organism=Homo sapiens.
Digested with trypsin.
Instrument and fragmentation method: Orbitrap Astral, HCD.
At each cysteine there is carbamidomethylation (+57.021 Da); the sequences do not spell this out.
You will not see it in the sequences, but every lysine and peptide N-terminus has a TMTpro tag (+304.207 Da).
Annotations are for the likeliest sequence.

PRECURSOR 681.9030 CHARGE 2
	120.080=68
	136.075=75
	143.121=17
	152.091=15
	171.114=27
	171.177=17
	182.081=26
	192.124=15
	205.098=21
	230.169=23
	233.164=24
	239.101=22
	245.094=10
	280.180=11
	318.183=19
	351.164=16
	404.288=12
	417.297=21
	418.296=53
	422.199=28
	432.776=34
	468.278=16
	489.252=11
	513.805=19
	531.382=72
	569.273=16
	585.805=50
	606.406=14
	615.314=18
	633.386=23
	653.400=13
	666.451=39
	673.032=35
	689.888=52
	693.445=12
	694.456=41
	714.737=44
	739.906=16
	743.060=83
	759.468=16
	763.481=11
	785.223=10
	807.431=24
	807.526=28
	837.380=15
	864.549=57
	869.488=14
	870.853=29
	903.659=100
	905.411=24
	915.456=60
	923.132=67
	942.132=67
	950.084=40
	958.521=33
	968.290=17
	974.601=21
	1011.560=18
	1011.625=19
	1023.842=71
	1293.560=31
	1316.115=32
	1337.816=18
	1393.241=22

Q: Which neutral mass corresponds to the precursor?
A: The neutral mass is 1361.791 Da, from (m/z − 1.00728) × 2.

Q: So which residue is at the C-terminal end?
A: Y (tyrosine).

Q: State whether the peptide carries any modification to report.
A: No, nothing to report.

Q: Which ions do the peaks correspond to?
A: imm F at 120.080; imm Y at 136.075; y_1 at 182.081; y_2 at 239.101; internal IGF at 318.183; b_1 at 418.296; b_2 at 531.382; a_3 at 666.451; b_3 at 694.456; b_4 at 807.526; b_5 at 864.549; b_6 at 1011.625

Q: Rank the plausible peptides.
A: LLYIGFLGY [99%]